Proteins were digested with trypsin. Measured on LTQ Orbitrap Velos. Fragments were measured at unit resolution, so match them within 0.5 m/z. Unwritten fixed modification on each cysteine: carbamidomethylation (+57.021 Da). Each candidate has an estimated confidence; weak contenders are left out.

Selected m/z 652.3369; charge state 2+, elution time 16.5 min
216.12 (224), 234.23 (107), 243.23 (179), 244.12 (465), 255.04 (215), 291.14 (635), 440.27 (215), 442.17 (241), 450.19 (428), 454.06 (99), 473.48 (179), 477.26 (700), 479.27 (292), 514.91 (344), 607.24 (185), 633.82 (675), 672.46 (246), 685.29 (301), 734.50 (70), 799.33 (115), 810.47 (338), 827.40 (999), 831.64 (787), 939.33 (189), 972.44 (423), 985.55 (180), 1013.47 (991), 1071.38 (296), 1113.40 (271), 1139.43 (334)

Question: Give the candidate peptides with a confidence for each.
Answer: AGSTRPQESVGSK
Confidence in the match: very strong

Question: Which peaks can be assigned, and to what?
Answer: b3+ (216.12) | y2+ (234.23) | y3+ (291.14) | y5+ (477.26) | y7+ (734.50) | a8+ (799.33) | b8+ (827.40) | a10+ (985.55) | b10+ (1013.47)

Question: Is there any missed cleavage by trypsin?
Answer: The peptide contains none.

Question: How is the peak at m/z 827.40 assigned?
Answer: m/z 827.40 is b8+: the first 8 residues (AGSTRPQE), charge 1+.

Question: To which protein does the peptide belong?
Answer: Flagellum targeting protein kharon1, putative (CGC20_19235, A0A3Q8IL75), residues 362 to 374; the same sequence is also encoded elsewhere (other genes: 1).